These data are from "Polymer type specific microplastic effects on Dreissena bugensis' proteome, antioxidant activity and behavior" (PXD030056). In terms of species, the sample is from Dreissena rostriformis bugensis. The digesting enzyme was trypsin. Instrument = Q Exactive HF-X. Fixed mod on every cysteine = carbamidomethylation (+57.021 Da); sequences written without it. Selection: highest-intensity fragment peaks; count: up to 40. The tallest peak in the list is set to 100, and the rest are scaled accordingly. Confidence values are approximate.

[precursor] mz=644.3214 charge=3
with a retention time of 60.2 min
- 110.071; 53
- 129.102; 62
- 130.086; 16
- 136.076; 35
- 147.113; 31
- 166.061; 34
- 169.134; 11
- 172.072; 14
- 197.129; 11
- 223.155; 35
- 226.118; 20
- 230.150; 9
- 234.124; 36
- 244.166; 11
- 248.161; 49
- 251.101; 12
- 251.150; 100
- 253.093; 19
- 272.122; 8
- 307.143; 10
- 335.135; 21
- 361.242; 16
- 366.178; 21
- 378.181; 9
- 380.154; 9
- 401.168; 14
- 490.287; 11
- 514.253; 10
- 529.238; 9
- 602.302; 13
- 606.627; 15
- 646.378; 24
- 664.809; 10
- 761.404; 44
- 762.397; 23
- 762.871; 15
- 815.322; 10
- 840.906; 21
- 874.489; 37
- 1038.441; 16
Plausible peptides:
  LHDYDGNNKLDGVEITK: 99%
Elemental formula: C83H131N23O30; Precursor error: -0.4 ppm; Measured neutral mass: 1929.942 Da; Order not shown by the fragments: D5-K9, G12-V13
Assignments: {"b2": 251.150, "y1-H2O": 129.102, "immonium H": 110.071, "y2": 248.161, "y7": 761.404, "y8": 874.489, "a2": 223.155, "immonium Y": 136.076, "y1": 147.113, "y6": 646.378, "b3": 366.178, "y15²⁺": 840.906, "internal HD": 253.093, "y3": 361.242, "y1-NH3": 130.086, "y16³⁺": 606.627, "internal GN": 172.072, "internal DGVE": 401.168, "y4": 490.287, "y2-H2O": 230.150, "b4": 529.238, "internal DGV": 272.122}